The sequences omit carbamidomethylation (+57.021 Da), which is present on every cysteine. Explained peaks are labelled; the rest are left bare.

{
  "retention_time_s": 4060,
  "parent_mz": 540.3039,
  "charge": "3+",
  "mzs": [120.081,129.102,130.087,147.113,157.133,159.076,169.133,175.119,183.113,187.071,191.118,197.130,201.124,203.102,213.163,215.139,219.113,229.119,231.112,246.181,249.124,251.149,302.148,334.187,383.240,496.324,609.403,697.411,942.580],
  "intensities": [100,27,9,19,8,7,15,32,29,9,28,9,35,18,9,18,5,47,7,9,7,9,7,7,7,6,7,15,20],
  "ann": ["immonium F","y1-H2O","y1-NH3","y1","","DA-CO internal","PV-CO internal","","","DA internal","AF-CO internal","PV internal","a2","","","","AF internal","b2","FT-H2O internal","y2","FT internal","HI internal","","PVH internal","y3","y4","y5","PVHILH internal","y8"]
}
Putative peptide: LDAFTEPVHILHVK
Probability: 0.99
Also possible: none close
Modified residues: none
Calculated monoisotopic mass: 1617.8879 Da
Mass error: +1.2 ppm
Share of listed intensity explained: 77%
Cleavages seen: 7 of 13
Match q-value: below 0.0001

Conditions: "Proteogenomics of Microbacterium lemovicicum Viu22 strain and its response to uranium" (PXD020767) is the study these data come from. The biological material was derived from Microbacterium sp. LEw-1055. Recorded for this sample: strain: Viu22. Proteolytic enzyme: trypsin. Source instrument: Q Exactive HF.